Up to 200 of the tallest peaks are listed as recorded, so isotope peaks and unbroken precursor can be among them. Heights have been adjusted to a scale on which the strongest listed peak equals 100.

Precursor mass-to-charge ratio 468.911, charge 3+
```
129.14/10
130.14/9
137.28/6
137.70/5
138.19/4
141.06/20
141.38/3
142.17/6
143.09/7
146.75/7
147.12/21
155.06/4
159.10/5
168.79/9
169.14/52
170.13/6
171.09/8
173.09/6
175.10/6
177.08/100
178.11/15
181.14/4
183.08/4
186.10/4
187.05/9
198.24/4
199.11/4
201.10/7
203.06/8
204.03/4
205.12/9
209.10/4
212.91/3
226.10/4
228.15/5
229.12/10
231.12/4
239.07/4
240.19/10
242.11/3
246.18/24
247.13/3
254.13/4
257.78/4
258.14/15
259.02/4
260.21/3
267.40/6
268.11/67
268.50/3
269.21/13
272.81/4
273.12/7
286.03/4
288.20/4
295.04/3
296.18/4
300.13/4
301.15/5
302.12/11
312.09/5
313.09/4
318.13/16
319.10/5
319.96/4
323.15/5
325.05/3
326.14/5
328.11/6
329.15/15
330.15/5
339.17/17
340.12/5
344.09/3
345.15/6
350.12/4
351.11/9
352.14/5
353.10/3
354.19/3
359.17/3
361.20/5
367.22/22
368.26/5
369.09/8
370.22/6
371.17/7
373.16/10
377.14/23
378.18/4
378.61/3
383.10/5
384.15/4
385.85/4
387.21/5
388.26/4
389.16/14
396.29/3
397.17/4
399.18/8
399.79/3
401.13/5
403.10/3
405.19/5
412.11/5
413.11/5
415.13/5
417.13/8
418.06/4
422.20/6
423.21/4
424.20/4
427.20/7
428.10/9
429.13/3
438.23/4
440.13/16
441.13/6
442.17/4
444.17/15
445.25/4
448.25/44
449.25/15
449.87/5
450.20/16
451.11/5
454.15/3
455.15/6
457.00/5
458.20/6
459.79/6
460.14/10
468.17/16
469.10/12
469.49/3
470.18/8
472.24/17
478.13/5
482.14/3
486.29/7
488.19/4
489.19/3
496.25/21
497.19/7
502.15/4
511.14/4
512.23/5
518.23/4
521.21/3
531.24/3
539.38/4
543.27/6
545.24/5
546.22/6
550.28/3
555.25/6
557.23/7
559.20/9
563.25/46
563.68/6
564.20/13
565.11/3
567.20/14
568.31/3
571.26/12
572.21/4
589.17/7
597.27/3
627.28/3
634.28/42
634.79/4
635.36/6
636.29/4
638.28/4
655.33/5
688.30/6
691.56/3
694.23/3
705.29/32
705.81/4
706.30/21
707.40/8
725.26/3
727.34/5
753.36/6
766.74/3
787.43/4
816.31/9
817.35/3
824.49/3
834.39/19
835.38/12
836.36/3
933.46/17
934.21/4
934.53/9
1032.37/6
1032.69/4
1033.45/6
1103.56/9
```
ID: GFPAVVEAADAMVK (99%)
Modifications: none
Elemental formula: C63H101N15O19S
Monoisotopic mass: 1403.7119 Da
Intensity explained: 29%
Bond coverage: 12 of 13
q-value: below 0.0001
Taxon: Trichodesmium erythraeum
Precursor neutral mass: 1403.711 Da
Order taken from the database: G1-F2
Ions assigned:
m/z 177.08: a2
m/z 563.25: y5
m/z 448.25: y4
m/z 634.28: y6
m/z 705.29: y7
m/z 246.18: y2
m/z 377.14: y3
m/z 147.12: y1
m/z 834.39: y8
m/z 933.46: y9
m/z 472.24: b5
m/z 449.25: y4 isotope
m/z 571.26: b6
m/z 835.38: y8 isotope
m/z 302.12: b3
m/z 229.12: y2-NH3
m/z 373.16: b4
m/z 1103.56: y11
m/z 205.12: b2
m/z 187.05: b2-H2O or b4²⁺
m/z 378.18: y3 isotope
m/z 572.21: b6 isotope

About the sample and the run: The biological material was derived from Trichodesmium erythraeum IMS101. Recorded for this sample: strain: IMS101. Enzyme: trypsin. Measurements were performed with Orbitrap Fusion as the instrument. Fragment m/z values are accurate only to about 0.5.